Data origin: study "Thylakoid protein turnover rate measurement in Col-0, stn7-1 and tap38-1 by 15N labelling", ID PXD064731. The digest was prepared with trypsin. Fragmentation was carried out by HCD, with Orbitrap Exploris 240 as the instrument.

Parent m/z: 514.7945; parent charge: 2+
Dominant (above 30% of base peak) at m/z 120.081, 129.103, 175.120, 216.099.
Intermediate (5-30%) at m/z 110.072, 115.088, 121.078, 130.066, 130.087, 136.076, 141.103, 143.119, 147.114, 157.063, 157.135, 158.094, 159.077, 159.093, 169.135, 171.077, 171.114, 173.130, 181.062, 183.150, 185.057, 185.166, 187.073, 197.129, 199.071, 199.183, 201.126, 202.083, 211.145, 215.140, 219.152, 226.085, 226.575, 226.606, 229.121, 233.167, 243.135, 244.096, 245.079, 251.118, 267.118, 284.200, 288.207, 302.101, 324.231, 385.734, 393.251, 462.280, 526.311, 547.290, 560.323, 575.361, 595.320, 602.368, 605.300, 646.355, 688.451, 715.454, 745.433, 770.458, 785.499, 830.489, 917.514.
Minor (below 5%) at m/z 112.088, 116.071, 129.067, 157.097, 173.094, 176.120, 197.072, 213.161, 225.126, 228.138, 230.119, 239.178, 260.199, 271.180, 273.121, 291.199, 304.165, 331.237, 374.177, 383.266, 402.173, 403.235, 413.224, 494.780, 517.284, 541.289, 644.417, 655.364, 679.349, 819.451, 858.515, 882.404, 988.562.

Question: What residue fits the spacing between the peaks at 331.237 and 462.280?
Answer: The gap amounts to 131.043; the matching residue is methionine (M) at residue mass 131.040.

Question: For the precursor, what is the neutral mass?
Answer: It is 1027.574 Da, since (m/z − 1.00728) × 2 gives that value.

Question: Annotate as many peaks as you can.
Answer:
147.114 → y1
260.199 → y2
331.237 → y3
462.280 → y4
575.361 → y5
688.451 → y6
785.499 → y7
393.251 → y7²⁺
244.096 → b2
129.103 → y1-H2O
130.087 → y1-NH3
226.085 → b2-H2O
216.099 → a2

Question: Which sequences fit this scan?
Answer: NEPLIMALK 0.99